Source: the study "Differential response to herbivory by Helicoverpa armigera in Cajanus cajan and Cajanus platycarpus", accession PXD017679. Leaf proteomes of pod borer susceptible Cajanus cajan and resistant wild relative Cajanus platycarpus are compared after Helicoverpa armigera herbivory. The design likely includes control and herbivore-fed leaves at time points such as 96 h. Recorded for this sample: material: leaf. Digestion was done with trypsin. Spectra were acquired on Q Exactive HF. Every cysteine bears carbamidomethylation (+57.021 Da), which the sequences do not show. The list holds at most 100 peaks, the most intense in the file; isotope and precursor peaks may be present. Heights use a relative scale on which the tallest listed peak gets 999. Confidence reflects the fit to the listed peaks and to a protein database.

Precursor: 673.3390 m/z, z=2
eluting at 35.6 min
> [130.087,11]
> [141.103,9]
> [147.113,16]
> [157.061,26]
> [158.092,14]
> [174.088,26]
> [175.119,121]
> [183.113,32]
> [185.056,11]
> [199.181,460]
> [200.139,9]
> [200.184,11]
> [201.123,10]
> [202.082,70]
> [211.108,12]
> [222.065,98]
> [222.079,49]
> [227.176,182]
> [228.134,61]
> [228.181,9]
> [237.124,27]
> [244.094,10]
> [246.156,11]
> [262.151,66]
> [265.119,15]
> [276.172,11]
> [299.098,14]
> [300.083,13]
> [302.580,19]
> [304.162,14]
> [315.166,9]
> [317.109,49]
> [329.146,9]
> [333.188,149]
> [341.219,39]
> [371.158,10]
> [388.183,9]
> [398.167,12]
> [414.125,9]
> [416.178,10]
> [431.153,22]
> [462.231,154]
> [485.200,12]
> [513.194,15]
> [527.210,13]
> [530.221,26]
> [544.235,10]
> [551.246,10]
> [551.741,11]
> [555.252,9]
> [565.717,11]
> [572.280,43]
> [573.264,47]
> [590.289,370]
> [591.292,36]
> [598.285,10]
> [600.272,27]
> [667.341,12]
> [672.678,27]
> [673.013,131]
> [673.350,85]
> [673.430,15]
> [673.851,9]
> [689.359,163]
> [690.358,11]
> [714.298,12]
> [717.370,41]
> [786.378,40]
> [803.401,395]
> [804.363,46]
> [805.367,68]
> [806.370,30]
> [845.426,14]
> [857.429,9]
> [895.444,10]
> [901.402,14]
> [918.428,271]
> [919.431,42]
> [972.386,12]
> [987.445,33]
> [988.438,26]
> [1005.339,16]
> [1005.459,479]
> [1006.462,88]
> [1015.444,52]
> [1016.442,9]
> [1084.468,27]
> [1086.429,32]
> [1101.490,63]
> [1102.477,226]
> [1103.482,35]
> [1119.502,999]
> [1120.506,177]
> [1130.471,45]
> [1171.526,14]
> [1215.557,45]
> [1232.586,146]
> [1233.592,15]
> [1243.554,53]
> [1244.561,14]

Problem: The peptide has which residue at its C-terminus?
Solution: Arginine, written R.

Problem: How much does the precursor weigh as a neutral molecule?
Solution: The expression (m/z − 1.00728) × 2 evaluates to 1344.663 Da.

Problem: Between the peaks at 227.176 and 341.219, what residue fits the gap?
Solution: gap=114.043; residue=asparagine (N); residue mass=114.043

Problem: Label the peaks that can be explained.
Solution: y1 = 175.12, y2 = 262.15, y3 = 333.19, y4 = 462.23, y5 = 590.29, y6 = 689.36, y7 = 803.40, y8 = 918.43, y9 = 1005.46, y10 = 1119.50, y11 = 1232.59, b2 = 227.18, b3 = 341.22, y1-NH3 = 158.09, y5-H2O = 572.28, y5-NH3 = 573.26, y7-NH3 = 786.38, y8-NH3 = 901.40, y9-H2O = 987.45, y10-H2O = 1101.49, y10-NH3 = 1102.48, y10-H2O^2+ = 551.25, y10-NH3^2+ = 551.74, y11-NH3 = 1215.56, a2 = 199.18, int NS-CO = 174.09, int LN-CO = 200.14, int NS = 202.08, int LN = 228.13, int NSD-H2O = 299.10, int LNS = 315.17, int NSD = 317.11, int DNV = 329.15, int SDNV = 416.18, int NSDN = 431.15, a2 M+1 = 200.18, b2 M+1 = 228.18, y5 M+1 = 591.29, y6 M+1 = 690.36, y8 M+1 = 919.43, y9 M+1 = 1006.46, y10-NH3 M+1 = 1103.48, y10 M+1 = 1120.51, y11 M+1 = 1233.59

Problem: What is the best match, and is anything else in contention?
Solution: ILNSDNVQEASR
Certainty: almost certain, 99%

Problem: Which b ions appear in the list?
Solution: b2 and b3.

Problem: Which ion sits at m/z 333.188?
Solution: The ion observed at m/z 333.188 is y3. It represents the last 3 residues (ASR), charge 1+.

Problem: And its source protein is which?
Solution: Glucose-1-phosphate adenylyltransferase (KK1_006153, A0A151U2M6), residues 478 to 489.

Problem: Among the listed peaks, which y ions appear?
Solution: y1, y2, y3, y4, y5, y6, y7, y8, y9, y10 and y11.